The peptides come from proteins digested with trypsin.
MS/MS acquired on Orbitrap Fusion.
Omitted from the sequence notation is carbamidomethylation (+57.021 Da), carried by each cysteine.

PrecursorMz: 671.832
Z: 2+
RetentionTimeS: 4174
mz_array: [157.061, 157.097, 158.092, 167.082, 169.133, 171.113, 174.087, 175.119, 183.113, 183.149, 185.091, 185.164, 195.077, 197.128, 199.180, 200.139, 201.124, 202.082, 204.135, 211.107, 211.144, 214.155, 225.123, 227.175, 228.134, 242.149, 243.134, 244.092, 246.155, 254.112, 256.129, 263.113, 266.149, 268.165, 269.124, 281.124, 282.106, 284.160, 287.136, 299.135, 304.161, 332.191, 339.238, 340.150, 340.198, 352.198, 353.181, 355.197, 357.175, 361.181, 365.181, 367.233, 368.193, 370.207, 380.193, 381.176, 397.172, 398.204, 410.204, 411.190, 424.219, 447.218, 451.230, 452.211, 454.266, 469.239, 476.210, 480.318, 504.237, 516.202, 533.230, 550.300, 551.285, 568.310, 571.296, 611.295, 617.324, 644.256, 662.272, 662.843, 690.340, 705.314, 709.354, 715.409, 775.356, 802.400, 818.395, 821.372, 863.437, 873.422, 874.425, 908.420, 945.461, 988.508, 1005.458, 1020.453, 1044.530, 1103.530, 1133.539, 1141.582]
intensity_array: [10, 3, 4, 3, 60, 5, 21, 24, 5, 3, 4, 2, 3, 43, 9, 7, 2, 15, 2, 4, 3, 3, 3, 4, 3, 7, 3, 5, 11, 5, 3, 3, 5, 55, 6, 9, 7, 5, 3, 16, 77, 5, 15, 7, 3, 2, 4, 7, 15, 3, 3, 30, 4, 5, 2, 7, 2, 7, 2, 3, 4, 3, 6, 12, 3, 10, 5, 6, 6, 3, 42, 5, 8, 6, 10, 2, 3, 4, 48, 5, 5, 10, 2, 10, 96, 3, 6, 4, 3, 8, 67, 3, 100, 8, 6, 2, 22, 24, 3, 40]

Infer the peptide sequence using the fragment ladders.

At charge 2+, a precursor m/z of 671.832 gives a neutral mass of 1341.649 Da.

y ions: C-terminus first, starting mass water plus a proton (19.018):
y1 175.119: +156.101 = R
y2 304.161: +129.042 = E
y4 476.210: +172.049 = possibly D + G
y5 533.230: +57.020 = G
y6 662.272: +129.042 = E
y7 775.356: +113.084 = L/I
y8 874.425: +99.069 = V
y9 945.461: +71.036 = A
y10 1044.530: +99.069 = V
y11 1141.582: +97.052 = P
Subtracting the last y ion from MH+: 201.07 = possibly N + S

b fragments, read from the N-terminus, starting with one proton (1.007):
b2 202.082: +201.075 = possibly N + S
b3 299.135: +97.053 = P
b4 398.204: +99.069 = V
b5 469.239: +71.035 = A
b6 568.310: +99.071 = V

So far the sequence reads [201.075 Da]PVAVLEG[172.049 Da]ER, with masses in place of the unread parts. L stands for leucine or isoleucine, which have the same mass.

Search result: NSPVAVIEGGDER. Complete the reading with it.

Gap 201.075 -> NS (201.075)
Gap 172.049 -> GD (172.048)
Whole peptide: calculated 1341.652 Da, measured 1341.649.

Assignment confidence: 99%
Identified fragments: 945.461 [y9] | 775.356 [y7] | 304.161 [y2] | 874.425 [y8] | 169.133 [int(PV-CO)] | 268.165 [int(PVA)] | 662.272 [y6] | 197.128 [int(PV)] | 533.230 [y5] | 1141.582 [y11] | 367.233 [int(PVAV)] | 175.119 [y1] | 1044.530 [y10] | 174.087 [a2] | 299.135 [b3] | 202.082 [b2] | 357.175 [int(IEGG)] | 452.211 [b5-NH3] | 571.296 [y11^2+] | 469.239 [b5] | 281.124 [b3-H2O] | 551.285 [b6-NH3] | 381.176 [b4-NH3] | 282.106 [b3-NH3] | 398.204 [b4] | 355.197 [int(SPVA)] | 451.230 [b5-H2O] | 568.310 [b6] | 480.318 [int(PVAVI)] | 284.160 [int(SPV)] | 476.210 [y4] | 244.092 [int(EGG)] | 171.113 [int(VA)] | 550.300 [b6-H2O] | 266.149 [int(SPV-H2O)] | 370.207 [a4] | 644.256 [y6-H2O] | 158.092 [y1-NH3] | 185.091 [int(SP)] | 225.123 [int(IE-H2O)] | 516.202 [y5-NH3] | 287.136 [y2-NH3] | 157.097 [int(SP-CO)] | 167.082 [int(SP-H2O)] | 243.134 [int(IE)] | 380.193 [b4-H2O]